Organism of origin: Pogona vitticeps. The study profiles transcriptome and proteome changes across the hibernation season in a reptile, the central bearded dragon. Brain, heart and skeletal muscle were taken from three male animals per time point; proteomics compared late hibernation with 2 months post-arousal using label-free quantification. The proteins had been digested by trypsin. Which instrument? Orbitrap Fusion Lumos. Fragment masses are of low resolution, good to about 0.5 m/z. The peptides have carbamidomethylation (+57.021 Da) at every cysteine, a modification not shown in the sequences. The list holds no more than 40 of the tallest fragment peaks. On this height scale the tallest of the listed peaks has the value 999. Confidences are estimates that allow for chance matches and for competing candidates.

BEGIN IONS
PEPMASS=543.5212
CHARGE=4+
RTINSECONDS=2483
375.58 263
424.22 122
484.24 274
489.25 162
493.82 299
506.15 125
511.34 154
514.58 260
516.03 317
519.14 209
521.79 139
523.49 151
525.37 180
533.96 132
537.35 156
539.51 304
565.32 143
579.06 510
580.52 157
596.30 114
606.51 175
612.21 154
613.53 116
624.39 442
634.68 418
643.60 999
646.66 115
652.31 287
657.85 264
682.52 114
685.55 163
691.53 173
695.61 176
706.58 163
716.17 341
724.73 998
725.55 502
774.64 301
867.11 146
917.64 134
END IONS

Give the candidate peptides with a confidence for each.
VTHTGQVYEEYDYRRVR - secure

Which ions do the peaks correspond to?
579.06 is y8(2+), 643.60 is y9(2+), 724.73 is y10(2+), 774.64 is y11(2+), 867.11 is y13(2+), 917.64 is y14(2+), 612.21 is y14(3+), 657.85 is y15(3+), 691.53 is y16(3+), 624.39 is b6

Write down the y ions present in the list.
y8, y9, y10, y11, y13, y14, y15 and y16.

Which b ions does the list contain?
b6.

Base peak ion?
The ion y9(2+) accounts for m/z 643.60: the last 9 residues (EEYDYRRVR), charge 2+.